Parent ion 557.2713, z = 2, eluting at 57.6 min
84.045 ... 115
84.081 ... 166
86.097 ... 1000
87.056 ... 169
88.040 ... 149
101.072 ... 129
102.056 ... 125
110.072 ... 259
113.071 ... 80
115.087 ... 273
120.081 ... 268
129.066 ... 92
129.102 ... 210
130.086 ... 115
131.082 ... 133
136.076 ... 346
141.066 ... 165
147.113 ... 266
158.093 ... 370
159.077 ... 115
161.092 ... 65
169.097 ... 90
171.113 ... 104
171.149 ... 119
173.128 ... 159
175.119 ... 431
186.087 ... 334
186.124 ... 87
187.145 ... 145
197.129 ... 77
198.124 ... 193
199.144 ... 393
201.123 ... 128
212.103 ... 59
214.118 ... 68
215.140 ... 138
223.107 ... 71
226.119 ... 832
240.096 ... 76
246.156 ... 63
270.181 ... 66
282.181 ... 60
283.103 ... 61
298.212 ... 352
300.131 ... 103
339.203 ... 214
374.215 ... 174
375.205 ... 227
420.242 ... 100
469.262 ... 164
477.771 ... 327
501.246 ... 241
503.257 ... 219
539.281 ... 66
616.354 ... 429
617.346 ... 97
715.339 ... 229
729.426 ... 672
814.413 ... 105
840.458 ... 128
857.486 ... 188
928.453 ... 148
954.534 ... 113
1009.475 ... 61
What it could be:
* NANVVDYYR	very high
PTMs: none; Elemental formula: C49H72N14O16; Mass error: +2.7 ppm; Cleavages seen: 5 of 8; Organism: Caenorhabditis elegans; Precursor neutral mass: 1112.528 Da; Order not fixed by the main ion series: N1-A2, V5-D6
Labelled peaks: 175.119 -> y1; 158.093 -> a2; 136.076 -> Y immonium; 186.087 -> b2; 501.246 -> y3; 715.339 -> y5; 87.056 -> a1; 88.040 -> D immonium; 928.453 -> y7; 814.413 -> y6; 300.131 -> b3; 283.103 -> b3-17

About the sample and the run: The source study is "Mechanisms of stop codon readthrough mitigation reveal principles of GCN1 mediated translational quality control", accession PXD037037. The study's record names Caenorhabditis elegans and Homo sapiens. Cleavage enzyme: trypsin. Note that the data were acquired on Q Exactive HF with HCD fragmentation.